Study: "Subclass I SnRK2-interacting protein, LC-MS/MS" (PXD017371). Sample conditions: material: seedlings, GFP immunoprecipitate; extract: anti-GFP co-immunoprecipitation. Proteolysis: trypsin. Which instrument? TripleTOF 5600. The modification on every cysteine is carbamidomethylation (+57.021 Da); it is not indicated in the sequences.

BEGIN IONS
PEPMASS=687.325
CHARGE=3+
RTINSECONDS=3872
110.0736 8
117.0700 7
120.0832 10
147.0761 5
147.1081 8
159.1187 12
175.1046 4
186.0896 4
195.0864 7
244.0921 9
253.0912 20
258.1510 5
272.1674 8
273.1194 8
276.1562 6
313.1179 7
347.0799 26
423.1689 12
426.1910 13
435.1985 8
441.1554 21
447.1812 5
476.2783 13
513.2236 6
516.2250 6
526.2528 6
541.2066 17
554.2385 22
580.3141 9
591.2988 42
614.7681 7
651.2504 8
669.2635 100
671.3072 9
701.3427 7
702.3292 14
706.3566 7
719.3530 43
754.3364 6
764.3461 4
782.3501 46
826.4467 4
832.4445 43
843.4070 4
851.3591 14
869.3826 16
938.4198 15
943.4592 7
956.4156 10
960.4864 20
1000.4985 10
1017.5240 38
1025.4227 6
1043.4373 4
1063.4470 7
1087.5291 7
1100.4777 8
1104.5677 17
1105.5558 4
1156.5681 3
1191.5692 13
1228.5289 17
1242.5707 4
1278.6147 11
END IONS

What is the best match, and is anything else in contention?
HGMDLDISSSGQLQDSLEK
Confidence: high, 99%
Alternative assignments: none

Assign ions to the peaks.
y2 276.16, y4 476.28, y5 591.30, y6 719.35, y7 832.44, y8 960.49, y9 1017.52, y10 1104.57, y11 1191.57, y12 1278.61, b2 195.09, b4 441.16, b5 554.24, b6 669.26, b7 782.35, b8 869.38, b8++ 435.20, b9 956.42, b10 1043.44, b11 1100.48, b12 1228.53, b12++ 614.77, b13++ 671.31, y6-H2O 701.34, y6-NH3 702.33, y8-NH3 943.46, y9-NH3 1000.50, y10-NH3 1087.53, b6-H2O 651.25, b7-H2O 764.35, b8-H2O 851.36, b8-H2O++ 426.19, b9-H2O 938.42, b10-H2O 1025.42, b10-H2O++ 513.22, int QD 244.09, int SGQ 273.12, Imm-H 110.07